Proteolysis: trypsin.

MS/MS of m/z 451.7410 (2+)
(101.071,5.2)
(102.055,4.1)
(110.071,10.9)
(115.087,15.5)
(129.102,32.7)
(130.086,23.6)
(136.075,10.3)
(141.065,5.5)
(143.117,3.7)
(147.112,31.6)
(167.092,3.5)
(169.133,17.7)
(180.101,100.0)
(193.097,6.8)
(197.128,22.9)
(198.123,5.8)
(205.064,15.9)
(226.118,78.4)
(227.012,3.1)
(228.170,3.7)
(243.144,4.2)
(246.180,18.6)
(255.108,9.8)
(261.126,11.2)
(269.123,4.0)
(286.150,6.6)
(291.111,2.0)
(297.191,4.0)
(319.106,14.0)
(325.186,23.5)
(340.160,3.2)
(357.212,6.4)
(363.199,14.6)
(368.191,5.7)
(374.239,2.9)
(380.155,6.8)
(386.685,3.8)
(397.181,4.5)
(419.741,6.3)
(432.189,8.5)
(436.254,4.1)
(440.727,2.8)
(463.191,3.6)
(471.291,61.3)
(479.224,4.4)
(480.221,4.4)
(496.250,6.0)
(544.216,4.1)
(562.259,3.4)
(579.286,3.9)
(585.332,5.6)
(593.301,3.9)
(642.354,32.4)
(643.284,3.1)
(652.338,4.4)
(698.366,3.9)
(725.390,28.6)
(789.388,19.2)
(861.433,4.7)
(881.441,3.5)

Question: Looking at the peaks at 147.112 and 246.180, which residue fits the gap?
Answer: Gap 99.068: valine (V), residue mass 99.068.

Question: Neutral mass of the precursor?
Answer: The calculation (m/z − 1.00728) × 2 returns 901.467 Da.

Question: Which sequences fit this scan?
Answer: IM[Oxidation]GNPQVK
Probability: 0.99
Alternative assignments: none in contention

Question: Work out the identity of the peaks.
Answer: imm Q 101.071, y1-H2O 129.102, y1-NH3 130.086, y1 147.112, b2-CH4SO 197.128, y2-H2O 228.170, y2 246.180, b2 261.126, internal-GNP 269.123, internal-M[Oxidation]GN 319.106, internal-PQV 325.186, internal-NPQ 340.160, y3-NH3 357.212, b4-CH4SO 368.191, y3 374.239, y7-NH3^2 386.685, internal-GNPQ 397.181, p-CH4SO^2 419.741, b4 432.189, y4 471.291, y5 585.332, b6-CH4SO 593.301, y6 642.354, y7-CH4SO 725.390, y7 789.388

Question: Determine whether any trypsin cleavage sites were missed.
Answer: None present.

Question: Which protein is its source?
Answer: Hemoglobin subunit beta-2 (P11517), residues 55 to 62 (not unique: other genes encoding it, 3).